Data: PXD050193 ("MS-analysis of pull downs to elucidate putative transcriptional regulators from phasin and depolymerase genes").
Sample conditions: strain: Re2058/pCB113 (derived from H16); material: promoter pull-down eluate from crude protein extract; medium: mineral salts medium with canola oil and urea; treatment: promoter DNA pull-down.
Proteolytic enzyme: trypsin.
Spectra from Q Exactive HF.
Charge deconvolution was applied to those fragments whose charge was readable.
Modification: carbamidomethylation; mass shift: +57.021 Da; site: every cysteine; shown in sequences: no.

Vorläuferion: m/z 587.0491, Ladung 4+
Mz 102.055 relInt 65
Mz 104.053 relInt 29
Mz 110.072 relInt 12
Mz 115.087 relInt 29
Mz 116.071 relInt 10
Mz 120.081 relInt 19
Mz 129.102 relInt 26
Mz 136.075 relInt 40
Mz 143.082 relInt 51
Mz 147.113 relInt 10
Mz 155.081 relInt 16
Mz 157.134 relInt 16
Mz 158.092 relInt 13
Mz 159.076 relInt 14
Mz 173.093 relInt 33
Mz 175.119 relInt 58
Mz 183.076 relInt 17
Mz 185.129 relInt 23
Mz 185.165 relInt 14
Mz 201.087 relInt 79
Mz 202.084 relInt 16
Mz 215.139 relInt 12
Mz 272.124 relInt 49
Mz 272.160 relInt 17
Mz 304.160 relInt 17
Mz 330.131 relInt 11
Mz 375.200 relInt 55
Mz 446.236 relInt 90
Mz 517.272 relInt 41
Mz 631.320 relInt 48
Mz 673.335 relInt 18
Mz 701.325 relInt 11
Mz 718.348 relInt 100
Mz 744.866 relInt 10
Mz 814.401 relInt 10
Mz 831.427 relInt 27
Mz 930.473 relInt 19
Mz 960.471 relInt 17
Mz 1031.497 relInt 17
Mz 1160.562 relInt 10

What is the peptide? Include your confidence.
#1 MNKGELVSAIAAEAELSNAAAER, probability 99%

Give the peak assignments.
718.348 y7 | 446.236 y4 | 201.087 internal-AE | 102.055 E immonium | 175.119 y1 | 375.200 y3 | 143.082 internal-AA | 272.124 internal-AAE | 631.320 y6 | 517.272 y5 | 173.093 internal-AE-CO | 104.053 M immonium | 115.087 internal-AA-CO | 831.427 y8 | 185.129 internal-AI | 930.473 b9 | 673.335 b6 | 304.160 y2 | 1031.497 y10 | 272.160 internal-SAI | 183.076 internal-AE-H2O | 960.471 y9 | 157.134 internal-AI-CO | 202.084 internal-SN | 159.076 internal-SA | 158.092 y1-NH3 | 701.325 y7-NH3 | 330.131 internal-EAE | 814.401 y8-NH3 | 1160.562 y11

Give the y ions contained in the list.
y1, y2, y3, y4, y5, y6, y7, y8, y9, y10 and y11.

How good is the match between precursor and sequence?
A theoretical m/z of 587.0496 puts the error at -0.8 ppm.

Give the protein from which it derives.
DNA-binding protein HU family (hupB3, Q0K1U9), residues 1 to 23.